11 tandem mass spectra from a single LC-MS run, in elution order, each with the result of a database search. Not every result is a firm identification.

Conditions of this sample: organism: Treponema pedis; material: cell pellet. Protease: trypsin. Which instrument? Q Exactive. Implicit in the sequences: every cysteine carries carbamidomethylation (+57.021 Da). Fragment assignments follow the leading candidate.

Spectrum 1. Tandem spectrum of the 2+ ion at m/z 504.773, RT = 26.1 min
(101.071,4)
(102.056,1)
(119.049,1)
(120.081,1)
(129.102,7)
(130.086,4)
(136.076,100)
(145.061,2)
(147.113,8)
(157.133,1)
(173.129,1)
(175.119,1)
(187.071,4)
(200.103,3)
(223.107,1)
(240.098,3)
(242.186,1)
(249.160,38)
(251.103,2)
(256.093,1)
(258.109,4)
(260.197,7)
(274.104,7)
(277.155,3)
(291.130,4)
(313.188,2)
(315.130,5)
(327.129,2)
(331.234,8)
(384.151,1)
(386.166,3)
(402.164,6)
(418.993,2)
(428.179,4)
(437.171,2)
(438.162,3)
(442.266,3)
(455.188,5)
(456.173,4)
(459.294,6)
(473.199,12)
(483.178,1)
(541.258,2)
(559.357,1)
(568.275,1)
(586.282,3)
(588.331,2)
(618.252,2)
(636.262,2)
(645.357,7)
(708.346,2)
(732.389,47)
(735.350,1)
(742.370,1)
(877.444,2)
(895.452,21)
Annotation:
- 147.11: y1 +K
- 260.20: y2 +L
- 331.23: y3 +A
- 459.29: y4 +Q
- 588.33: y5 +E
- 645.36: y6 +G
- 732.39: y7 +S
- 895.45: y8 +Y
- 277.16: b2 +IY
- 129.10: y1-18
- 130.09: y1-17
- 242.19: y2-18
- 442.27: y4-17
- 877.44: y8-18
- 249.16: a2
- 145.06: SG internal
- 187.07: GE internal
- 200.10: QA internal
- 223.11: YS-28 internal
- 240.10: EQ-18 internal
- 251.10: YS internal
- 256.09: SGE-18 internal
- 258.11: EQ internal
- 274.10: SGE internal
- 313.19: QAL internal
- 315.13: GEQ internal
- 386.17: GEQA internal
- 402.16: SGEQ internal
- 101.07: Imm-Q
- 102.06: Imm-E
- 136.08: Imm-Y
Peptide: IYSGEQALK
Assignment confidence: 0.99
From protein: Signal peptide peptidase SppA (sppA, S5ZZ90)
Protein positions: 512-520
Order taken from the database: none

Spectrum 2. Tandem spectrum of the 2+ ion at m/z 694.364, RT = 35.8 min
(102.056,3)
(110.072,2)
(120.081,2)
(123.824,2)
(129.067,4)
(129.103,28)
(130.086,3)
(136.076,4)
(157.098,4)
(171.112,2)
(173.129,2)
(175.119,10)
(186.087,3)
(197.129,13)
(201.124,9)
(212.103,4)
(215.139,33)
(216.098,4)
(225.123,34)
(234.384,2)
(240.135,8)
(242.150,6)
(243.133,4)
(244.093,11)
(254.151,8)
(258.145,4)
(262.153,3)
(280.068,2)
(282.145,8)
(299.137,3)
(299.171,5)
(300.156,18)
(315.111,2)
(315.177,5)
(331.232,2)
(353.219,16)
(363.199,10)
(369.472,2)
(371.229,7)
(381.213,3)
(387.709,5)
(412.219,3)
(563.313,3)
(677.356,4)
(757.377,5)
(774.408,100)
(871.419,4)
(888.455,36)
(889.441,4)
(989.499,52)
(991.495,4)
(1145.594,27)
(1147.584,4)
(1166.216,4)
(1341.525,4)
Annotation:
- 175.12: y1 +R
- 262.15: y2 +S
- 363.20: y3 +T
- 563.31: y5 +SL
- 677.36: y6 +N
- 774.41: y7 +P
- 387.71: y7^2+
- 888.46: y8 +N
- 989.50: y9 +T
- 1145.59: y11 +GV
- 243.13: b2 +EL
- 300.16: b3 +G
- 757.38: y7-17
- 871.42: y8-17
- 225.12: b2-18
- 282.15: b3-18
- 381.21: b4-18
- 102.06: a1
- 215.14: a2
- 129.10: GV-28 internal
- 157.10: GV internal
- 171.11: LG internal
- 173.13: VT-28 internal
- 201.12: VT internal
- 212.10: NP internal
- 216.10: TN internal
- 240.14: GVT-18 internal
- 258.15: GVT internal
- 299.14: PNS internal
- 371.23: LGVT internal
- 412.22: VTNP internal
Peptide: ELGVTNPNSLTSR
Assignment confidence: 0.99
From protein: Arginine deiminase (arcA, S6A2A1)
Protein positions: 130-142
Order taken from the database: E1-L2, S9-L10

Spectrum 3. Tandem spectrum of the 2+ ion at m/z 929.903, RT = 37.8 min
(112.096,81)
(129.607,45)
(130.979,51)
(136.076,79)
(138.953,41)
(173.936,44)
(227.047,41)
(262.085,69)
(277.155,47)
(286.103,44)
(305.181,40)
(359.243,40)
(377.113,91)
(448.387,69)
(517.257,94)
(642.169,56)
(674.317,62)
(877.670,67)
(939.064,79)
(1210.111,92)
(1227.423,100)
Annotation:
- 305.18: y3 +TGK
- 517.26: y5 +PD
- 262.09: b2 +TC
- 377.11: b3 +D
- 136.08: Imm-Y
Peptide: TCDIGSYM[+15.9949]LGNNPDTGK
Assignment confidence: 0.90
From protein: Tryptophanase (tnaA, S5ZUW7)
Protein positions: 384-400
Order taken from the database: T1-C2, I4-N12, P13-D14, T15-K17

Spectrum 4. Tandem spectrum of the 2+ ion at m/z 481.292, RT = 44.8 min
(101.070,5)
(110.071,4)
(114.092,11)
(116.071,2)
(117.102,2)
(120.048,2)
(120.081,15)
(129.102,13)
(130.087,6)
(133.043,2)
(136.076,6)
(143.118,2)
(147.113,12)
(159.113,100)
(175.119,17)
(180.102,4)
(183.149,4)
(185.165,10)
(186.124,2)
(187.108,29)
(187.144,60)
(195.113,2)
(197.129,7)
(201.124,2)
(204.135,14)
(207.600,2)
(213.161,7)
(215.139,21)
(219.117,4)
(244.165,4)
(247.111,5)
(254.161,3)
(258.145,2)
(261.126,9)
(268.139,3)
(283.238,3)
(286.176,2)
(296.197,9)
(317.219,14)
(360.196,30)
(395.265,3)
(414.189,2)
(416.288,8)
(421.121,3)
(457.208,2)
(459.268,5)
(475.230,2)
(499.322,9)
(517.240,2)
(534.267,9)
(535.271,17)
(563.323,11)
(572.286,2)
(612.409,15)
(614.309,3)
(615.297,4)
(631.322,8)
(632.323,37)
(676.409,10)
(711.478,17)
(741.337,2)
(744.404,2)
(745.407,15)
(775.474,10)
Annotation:
- 147.11: y1 +K
- 204.14: y2 +G
- 317.22: y3 +L
- 416.29: y4 +V
- 563.32: y5 +M[+15.9949]
- 676.41: y6 +L
- 775.47: y7 +V
- 187.11: b2 +SV
- 286.18: b3 +V
- 129.10: y1-18
- 130.09: y1-17
- 186.12: y2-18
- 499.32: y5-64
- 612.41: y6-64
- 711.48: y7-64
- 159.11: a2
- 360.20: VLM[+15.9949] internal
Peptide: SVVLM[+15.9949]VLGK
Assignment confidence: 0.99
From protein: M18 family aminopeptidase (TPE_1815, S6A8R5)
Protein positions: 81-89
Order taken from the database: S1-V2

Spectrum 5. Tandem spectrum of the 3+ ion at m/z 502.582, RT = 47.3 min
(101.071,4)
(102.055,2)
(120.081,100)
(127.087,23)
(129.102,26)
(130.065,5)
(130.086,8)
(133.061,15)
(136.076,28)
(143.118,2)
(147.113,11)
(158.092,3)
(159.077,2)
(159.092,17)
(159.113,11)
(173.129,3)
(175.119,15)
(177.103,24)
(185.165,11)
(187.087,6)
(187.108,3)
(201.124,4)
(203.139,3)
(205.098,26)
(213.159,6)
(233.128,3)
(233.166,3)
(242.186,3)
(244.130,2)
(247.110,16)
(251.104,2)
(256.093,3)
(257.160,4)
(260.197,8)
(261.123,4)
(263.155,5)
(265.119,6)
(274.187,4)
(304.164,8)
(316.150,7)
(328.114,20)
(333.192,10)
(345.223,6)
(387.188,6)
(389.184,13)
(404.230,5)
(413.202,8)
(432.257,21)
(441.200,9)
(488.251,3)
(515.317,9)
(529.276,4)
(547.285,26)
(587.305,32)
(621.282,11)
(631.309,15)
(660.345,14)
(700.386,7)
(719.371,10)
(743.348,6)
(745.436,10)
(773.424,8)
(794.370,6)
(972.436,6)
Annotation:
- 175.12: y1 +R
- 274.19: y2 +V
- 345.22: y3 +A
- 547.29: y5 +SD
- 719.37: y7 +TA
- 257.16: y2-17
- 529.28: y5-18
- 158.09: a2
- 102.06: Imm-E
Peptide: ANNRTETTASDAVR
Assignment confidence: 0.90
From protein: Ig-like domain-containing protein (TPE_0370, S6A2Q0)
Protein positions: 521-534
Order taken from the database: A1-T7, T8-A9, S10-D11

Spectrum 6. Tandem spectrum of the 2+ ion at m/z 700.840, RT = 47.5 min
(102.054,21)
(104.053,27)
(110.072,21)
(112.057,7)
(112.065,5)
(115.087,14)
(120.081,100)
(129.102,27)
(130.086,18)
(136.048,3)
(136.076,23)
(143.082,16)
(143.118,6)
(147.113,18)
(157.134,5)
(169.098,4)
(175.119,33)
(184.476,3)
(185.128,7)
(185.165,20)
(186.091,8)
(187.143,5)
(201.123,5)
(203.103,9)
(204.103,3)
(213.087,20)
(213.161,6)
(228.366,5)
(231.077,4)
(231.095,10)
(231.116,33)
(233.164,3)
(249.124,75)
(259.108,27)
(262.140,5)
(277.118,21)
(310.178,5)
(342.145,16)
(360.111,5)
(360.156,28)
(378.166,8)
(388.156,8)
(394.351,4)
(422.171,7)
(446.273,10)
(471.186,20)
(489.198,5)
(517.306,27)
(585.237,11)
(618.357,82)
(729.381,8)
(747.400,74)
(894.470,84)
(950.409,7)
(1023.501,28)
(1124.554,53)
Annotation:
- 175.12: y1 +R
- 446.27: y4 +SLA
- 517.31: y5 +A
- 618.36: y6 +T
- 747.40: y7 +E
- 894.47: y8 +F
- 1023.50: y9 +E
- 1124.55: y10 +T
- 277.12: b2 +EF
- 378.17: b3 +T
- 259.11: b2-18
- 360.16: b3-18
- 489.20: b4-18
- 102.05: a1
- 249.12: a2
- 157.13: LA-28 internal
- 185.13: LA internal
- 201.12: SL internal
- 120.08: Imm-F
Peptide: EFTEFETASLAR
Assignment confidence: 0.99
From protein: Ankyrin repeat-containing protein (TPE_0240, S6A2J8)
Protein positions: 226-237
Order taken from the database: E1-F2, S9-A11

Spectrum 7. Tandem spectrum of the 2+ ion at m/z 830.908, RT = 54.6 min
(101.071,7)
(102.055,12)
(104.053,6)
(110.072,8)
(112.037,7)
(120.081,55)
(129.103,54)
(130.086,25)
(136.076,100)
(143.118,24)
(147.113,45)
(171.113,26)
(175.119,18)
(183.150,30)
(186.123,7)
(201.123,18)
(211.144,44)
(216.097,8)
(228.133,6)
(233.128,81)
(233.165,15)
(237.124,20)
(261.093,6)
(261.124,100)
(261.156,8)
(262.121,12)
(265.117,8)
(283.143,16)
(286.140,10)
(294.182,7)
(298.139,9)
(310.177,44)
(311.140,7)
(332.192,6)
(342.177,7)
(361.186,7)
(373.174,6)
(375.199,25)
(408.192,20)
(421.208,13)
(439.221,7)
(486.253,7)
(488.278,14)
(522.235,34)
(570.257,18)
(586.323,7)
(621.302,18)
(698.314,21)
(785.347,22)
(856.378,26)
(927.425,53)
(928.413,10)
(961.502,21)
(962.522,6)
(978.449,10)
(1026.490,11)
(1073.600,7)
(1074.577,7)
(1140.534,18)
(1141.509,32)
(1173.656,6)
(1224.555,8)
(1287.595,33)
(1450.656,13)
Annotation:
- 147.11: y1 +K
- 310.18: y2 +Y
- 439.22: y3 +E
- 570.26: y4 +M
- 698.31: y6 +GA
- 785.35: y7 +S
- 856.38: y8 +A
- 927.43: y9 +A
- 1026.49: y10 +V
- 1140.53: y11 +N
- 1287.60: y12 +F
- 1450.66: y13 +Y
- 211.14: b2 +IP
- 129.10: y1-18
- 130.09: y1-17
- 421.21: y3-18
- 183.15: a2
- 216.10: ASG internal
- 233.13: PY-28 internal
- 261.12: PY internal
- 283.14: YF-28 internal
- 311.14: YF internal
- 361.19: FNV internal
- 408.19: PYF internal
- 522.24: PYFN internal
- 621.30: PYFNV internal
- 102.06: Imm-E
- 104.05: Imm-M
- 120.08: Imm-F
- 136.08: Imm-Y
Peptide: IPYFNVAASGAMEYK
Assignment confidence: 0.99
From protein: Dentilisin component prcA like protein (prcA, S5ZVT0)
Protein positions: 529-543
Order taken from the database: I1-P2, G10-A11
Likely also present: AVDSLVISSANIIGGNK (2+), giving b2 171.11, y2 261.16, b3 286.14, b4 373.17, y4 375.20, b5 486.25, y5 488.28

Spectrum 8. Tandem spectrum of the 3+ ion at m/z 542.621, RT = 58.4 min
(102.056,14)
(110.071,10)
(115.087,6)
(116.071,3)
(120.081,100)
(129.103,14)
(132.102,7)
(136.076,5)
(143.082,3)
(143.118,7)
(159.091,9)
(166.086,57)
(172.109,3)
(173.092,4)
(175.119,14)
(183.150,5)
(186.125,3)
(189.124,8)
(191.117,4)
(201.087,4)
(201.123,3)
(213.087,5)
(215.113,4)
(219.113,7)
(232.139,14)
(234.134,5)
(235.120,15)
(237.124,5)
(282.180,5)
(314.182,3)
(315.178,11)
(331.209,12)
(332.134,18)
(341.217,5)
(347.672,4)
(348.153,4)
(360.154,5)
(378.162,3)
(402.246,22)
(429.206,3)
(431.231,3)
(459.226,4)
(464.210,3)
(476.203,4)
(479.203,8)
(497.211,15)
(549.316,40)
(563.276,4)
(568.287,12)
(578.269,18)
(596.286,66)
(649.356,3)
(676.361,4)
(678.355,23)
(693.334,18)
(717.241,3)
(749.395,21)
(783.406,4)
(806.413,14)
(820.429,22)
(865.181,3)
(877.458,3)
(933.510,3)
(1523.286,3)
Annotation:
- 175.12: y1 +R
- 232.14: y2 +G
- 331.21: y3 +V
- 402.25: y4 +A
- 549.32: y5 +F
- 678.36: y6 +E
- 749.40: y7 +A
- 820.43: y8 +A
- 933.51: y9 +L
- 235.12: b2 +HP
- 497.21: b4 +DF
- 596.29: b5 +V
- 693.33: b6 +P
- 806.41: b7 +L
- 877.46: b8 +A
- 215.11: y2-17
- 314.18: y3-17
- 332.13: b3-18
- 479.20: b4-18
- 578.27: b5-18
- 568.29: a5
- 115.09: AA-28 internal
- 143.08: AA internal
- 173.09: AE-28 internal
- 191.12: FA-28 internal
- 201.09: AE internal
- 213.09: PD internal
- 219.11: FA internal
- 282.18: PLA internal
- 348.15: AEF internal
- 360.15: PDF internal
- 459.23: PDFV internal
- 102.06: Imm-E
- 110.07: Imm-H
- 120.08: Imm-F
Peptide: HPDFVPLAAEFAVGR
Assignment confidence: 0.99
From protein: Ankyrin repeat-containing protein (TPE_0240, S6A2J8)
Protein positions: 857-871
Order taken from the database: H1-P2, D3-F4

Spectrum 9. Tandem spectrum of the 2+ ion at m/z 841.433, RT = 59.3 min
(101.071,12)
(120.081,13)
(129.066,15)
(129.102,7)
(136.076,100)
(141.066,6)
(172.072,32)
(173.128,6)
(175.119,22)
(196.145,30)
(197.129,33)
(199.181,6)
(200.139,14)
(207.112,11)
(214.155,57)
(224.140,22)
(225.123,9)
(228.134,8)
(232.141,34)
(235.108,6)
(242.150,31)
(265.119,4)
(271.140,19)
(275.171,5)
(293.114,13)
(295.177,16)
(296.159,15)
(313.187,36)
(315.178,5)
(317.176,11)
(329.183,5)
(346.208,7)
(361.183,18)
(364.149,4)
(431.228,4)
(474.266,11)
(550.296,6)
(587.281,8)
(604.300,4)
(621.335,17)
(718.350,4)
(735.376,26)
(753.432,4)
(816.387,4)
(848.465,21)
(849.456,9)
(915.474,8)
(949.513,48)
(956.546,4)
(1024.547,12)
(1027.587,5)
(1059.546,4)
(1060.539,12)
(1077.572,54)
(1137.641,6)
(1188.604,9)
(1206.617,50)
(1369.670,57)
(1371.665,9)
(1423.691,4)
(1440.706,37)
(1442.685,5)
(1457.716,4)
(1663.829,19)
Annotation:
- 175.12: y1 +R
- 232.14: y2 +G
- 361.18: y3 +E
- 474.27: y4 +I
- 621.34: y5 +F
- 735.38: y6 +N
- 848.47: y7 +L
- 949.51: y8 +T
- 1077.57: y9 +Q
- 1206.62: y10 +E
- 1369.67: y11 +Y
- 1440.71: y12 +A
- 242.15: b2 +QL
- 313.19: b3 +A
- 604.30: y5-17
- 718.35: y6-17
- 1059.55: y9-18
- 1060.54: y9-17
- 1188.60: y10-18
- 1423.69: y12-17
- 224.14: b2-18
- 225.12: b2-17
- 295.18: b3-18
- 296.16: b3-17
- 587.28: b5-18
- 816.39: b7-18
- 101.07: a1
- 214.16: a2
- 200.14: LN-28 internal
- 207.11: AY-28 internal
- 228.13: LN internal
- 235.11: AY internal
- 265.12: YE-28 internal
- 293.11: YE internal
- 329.18: TLN internal
- 364.15: AYE internal
- 120.08: Imm-F
- 136.08: Imm-Y
Peptide: QLAYEQTLNFIEGR
Assignment confidence: 0.99
From protein: Lipoprotein (TPE_1058, S6A8B8)
Protein positions: 278-291
Order taken from the database: Q1-L2

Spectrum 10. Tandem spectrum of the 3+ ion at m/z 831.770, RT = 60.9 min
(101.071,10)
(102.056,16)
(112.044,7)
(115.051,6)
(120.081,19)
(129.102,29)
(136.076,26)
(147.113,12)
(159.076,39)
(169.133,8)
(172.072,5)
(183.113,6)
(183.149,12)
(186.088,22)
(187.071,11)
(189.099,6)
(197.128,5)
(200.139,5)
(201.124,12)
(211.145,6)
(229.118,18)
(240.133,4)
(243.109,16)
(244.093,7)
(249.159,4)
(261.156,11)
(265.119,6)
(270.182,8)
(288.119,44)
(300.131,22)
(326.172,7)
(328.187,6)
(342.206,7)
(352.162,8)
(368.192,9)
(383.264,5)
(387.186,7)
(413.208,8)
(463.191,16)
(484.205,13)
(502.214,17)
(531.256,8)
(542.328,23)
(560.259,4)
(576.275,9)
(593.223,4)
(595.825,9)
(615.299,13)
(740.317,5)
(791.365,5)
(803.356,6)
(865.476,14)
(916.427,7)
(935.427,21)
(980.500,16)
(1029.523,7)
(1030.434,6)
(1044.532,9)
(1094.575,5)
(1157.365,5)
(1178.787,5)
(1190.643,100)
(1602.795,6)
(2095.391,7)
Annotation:
- 147.11: y1 +K
- 865.48: y7
- 980.50: y8 +D
- 1190.64: y10 +PL
- 595.83: y10^2+
- 159.08: b2 +TG
- 288.12: b3 +E
- 387.19: b4 +V
- 502.21: b5 +D
- 615.30: b6 +L
- 129.10: y1-18
- 1094.58: y20-18^2+
- 484.21: b5-18
- 115.05: GG internal
- 172.07: GGG internal
- 183.15: IP-28 internal
- 186.09: GQ internal
- 187.07: GE internal
- 201.12: EV-28 internal
- 211.15: IP internal
- 229.12: EV internal
- 243.11: GGQ internal
- 244.09: NE internal
- 300.13: GGGQ internal
- 326.17: PLD internal
- 328.19: VDL internal
- 101.07: Imm-Q
- 102.06: Imm-E
- 120.08: Imm-F
- 136.08: Imm-Y
Peptide: TGEVDLIYGGGQIPLDSFNELKK
Assignment confidence: 0.90
From protein: Nickel ABC transporter periplasmicnickel-binding protein (TPE_2552, S6A963)
Protein positions: 229-251
Order taken from the database: T1-G2, I7-I13, P14-L15, S17-K22

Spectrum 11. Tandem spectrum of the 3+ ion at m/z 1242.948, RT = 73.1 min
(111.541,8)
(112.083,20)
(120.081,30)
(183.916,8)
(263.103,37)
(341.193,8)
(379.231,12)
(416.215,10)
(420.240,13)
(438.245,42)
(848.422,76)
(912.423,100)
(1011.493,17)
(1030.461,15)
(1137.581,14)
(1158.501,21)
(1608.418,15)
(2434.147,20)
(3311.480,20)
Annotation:
- 341.19: y3 +HGK
- 438.25: y4 +P
- 912.42: y8
- 1011.49: y9 +V
- 263.10: b2 +FD
- 848.42: y8-64
- 379.23: PPAL internal
- 120.08: Imm-F
Peptide: FDLTPPALFSGDNMQISNNNIEALIVPM[+15.9949]ETPHGK
Assignment confidence: 0.60
Could also be: none of these (0.40)